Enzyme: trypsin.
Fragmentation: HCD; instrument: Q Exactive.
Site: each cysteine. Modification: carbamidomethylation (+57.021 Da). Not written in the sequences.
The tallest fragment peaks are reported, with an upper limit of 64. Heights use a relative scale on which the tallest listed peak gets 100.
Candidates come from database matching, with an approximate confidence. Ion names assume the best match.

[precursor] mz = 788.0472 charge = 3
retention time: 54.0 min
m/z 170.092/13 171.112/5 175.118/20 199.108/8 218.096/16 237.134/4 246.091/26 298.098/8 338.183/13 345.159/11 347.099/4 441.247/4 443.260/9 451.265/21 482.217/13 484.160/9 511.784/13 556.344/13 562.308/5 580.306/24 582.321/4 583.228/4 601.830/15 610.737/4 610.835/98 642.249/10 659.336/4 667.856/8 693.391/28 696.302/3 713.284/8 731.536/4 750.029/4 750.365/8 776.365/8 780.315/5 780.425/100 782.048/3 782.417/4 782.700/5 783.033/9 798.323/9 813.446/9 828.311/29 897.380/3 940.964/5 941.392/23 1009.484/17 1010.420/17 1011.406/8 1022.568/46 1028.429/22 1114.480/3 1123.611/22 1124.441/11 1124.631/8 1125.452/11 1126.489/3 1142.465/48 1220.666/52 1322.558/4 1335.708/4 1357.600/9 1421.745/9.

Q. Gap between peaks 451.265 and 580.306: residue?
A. gap=129.041; residue=glutamate (E); residue mass=129.043

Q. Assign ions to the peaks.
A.
| m/z | ion |
|---|---|
| 171.112 | PT-CO internal |
| 175.118 | y1+ |
| 199.108 | PT internal |
| 218.096 | a2+ |
| 237.134 | VH internal |
| 246.091 | b2+ |
| 298.098 | HC internal |
| 338.183 | y2+ |
| 345.159 | b3+ |
| 347.099 | CAD internal |
| 441.247 | PTK[+114.0429] internal |
| 443.260 | K[+114.0429]SL internal |
| 451.265 | y3+ |
| 482.217 | b4+ |
| 484.160 | HCAD internal |
| 511.784 | y7++ |
| 562.308 | y8++ |
| 580.306 | y4+ |
| 601.830 | y9-H2O++ |
| 610.835 | y9++ |
| 642.249 | b5+ |
| 659.336 | y10-NH3++ |
| 667.856 | y10++ |
| 693.391 | y5+ |
| 713.284 | b6+ |
| 750.029 | y18+++ |
| 750.365 | y18+++ M+1 |
| 780.425 | y6+ |
| 782.048 | precursor-H2O+++ |
| 828.311 | b7+ |
| 940.964 | y15++ |
| 941.392 | b8+ |
| 1009.484 | y16++ |
| 1010.420 | b9-H2O+ |
| 1011.406 | b9-NH3+ |
| 1022.568 | y7+ |
| 1028.429 | b9+ |
| 1114.480 | a10+ |
| 1123.611 | y8+ |
| 1125.452 | b10-NH3+ |
| 1142.465 | b10+ |
| 1220.666 | y9+ |
| 1322.558 | b12-H2O+ |
| 1421.745 | y11+ |

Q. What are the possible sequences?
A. NMVHCADLSNPTK[+114.0429]SLELYR, probability 0.99